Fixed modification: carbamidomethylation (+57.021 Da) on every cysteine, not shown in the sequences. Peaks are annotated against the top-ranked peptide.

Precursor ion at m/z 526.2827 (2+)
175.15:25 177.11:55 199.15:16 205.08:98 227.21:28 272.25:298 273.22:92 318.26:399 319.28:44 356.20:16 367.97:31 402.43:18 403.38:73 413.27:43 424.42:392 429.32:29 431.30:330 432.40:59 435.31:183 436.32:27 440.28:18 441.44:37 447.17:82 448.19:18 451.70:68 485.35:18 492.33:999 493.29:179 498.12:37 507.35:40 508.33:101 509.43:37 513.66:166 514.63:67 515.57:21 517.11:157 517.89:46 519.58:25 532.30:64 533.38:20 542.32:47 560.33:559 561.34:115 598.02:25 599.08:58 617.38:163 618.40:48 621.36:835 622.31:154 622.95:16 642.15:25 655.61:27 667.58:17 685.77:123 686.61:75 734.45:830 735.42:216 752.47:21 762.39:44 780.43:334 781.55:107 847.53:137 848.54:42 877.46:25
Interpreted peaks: {"y1": 175.15, "a2": 177.11, "b2": 205.08, "y2": 272.25, "b3": 318.26, "a4": 403.38, "b4-H2O": 413.27, "y7++": 424.42, "b4": 431.30, "b4 13C": 432.40, "y3": 435.31, "y3 13C": 436.32, "y4": 492.33, "y4 13C": 493.29, "precursor-H2O++": 517.11, "b5-H2O": 542.32, "b5": 560.33, "b5 13C": 561.34, "b6": 617.38, "b6 13C": 618.40, "y5": 621.36, "y5 13C": 622.31, "y6": 734.45, "y6 13C": 735.42, "a7": 752.47, "b7-H2O": 762.39, "b7": 780.43, "b7 13C": 781.55, "y7": 847.53, "y7 13C": 848.54, "b8": 877.46}
Shortlist: {"GFIIEGYPR": 0.99}
Elemental formula: C50H74N12O13 | Error: +1.0 ppm | Share of listed intensity explained: 82% | Observed mass: 1050.551 Da | Order taken from the database: G1-F2

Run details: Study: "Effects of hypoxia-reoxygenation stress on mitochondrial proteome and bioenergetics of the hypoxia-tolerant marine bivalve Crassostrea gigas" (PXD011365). Source species: Magallana gigas. Sample details: material: gill mitochondria; extract: phosphoprotein-enriched mitochondrial proteins. Protein digestion was performed with trypsin. Fragment ions were generated by CID. The fragment scans are low resolution (about ±0.5 m/z).